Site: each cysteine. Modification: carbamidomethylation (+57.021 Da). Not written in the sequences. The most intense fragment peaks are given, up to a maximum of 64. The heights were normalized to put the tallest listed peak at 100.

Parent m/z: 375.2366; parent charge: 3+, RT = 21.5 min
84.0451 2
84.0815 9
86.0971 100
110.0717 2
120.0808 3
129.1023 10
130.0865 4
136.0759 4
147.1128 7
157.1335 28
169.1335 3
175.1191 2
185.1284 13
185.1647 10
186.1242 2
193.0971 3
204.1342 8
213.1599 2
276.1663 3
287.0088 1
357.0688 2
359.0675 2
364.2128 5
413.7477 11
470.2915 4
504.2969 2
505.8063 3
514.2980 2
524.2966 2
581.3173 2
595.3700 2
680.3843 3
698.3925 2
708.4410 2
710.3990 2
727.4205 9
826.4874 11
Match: LAIVGRPNVGK (0.99)
Mods: none; Monoisotopic mass: 1122.6873 Da; Error: +0.6 ppm; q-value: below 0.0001; Protein: GTPase Der (der, A0A0H3CA55); Species: Caulobacter vibrioides
Peak labels: 84.0815 -> K-NH3 immonium | 86.0971 -> L/I immonium | 129.1023 -> y1-H2O | 130.0865 -> y1-NH3 | 147.1128 -> y1 | 157.1335 -> a2 | 185.1284 -> b2 | 185.1647 -> internal IV-CO | 186.1242 -> y2-H2O | 204.1342 -> y2 | 213.1599 -> internal IV | 276.1663 -> y8+++ | 364.2128 -> y7++ | 413.7477 -> y8++ | 470.2915 -> y9++ | 505.8063 -> y10++ | 514.2980 -> y5 | 710.3990 -> y7-NH3 | 727.4205 -> y7 | 826.4874 -> y8

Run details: The sample was sourced from Caulobacter vibrioides. Recorded for this sample: strain: NA1000 derivative; material: cells; extract: anti-FLAG co-immunoprecipitation after formaldehyde crosslinking. Peptides were produced with trypsin as the protease. Fragmentation: HCD; instrument: Q Exactive Plus.